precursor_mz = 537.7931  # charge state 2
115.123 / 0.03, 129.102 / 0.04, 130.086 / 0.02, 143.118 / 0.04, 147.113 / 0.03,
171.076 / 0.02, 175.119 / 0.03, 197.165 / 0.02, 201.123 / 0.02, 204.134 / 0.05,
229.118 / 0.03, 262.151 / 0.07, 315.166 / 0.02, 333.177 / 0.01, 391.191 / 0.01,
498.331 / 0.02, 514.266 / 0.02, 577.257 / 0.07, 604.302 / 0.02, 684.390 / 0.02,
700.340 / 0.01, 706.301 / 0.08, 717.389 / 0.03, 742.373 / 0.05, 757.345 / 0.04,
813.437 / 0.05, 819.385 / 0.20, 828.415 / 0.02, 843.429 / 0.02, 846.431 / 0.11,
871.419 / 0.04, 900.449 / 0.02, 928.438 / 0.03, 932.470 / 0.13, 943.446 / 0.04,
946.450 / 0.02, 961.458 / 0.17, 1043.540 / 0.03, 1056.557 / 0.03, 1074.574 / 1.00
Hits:
* K[+14.0157]LLEGEESR - probable, 90%
Calculated mass: 1073.5717 Da
Intensity explained: 63%
Bonds covered: 7 of 8
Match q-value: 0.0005
Neutral mass: 1073.572 Da
Order not shown by the fragments: G5-E6
What each peak is:
175.119: y1
262.151: y2
391.191: y3
577.257: y5
706.301: y6
819.385: y7
932.470: y8
498.331: b4
684.390: b6
813.437: b7
115.123: a1
1074.574: prec

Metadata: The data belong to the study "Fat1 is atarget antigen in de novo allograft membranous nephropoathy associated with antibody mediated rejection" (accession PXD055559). Taxonomy: Homo sapiens. Proteins were digested with trypsin. Data were collected on Q Exactive.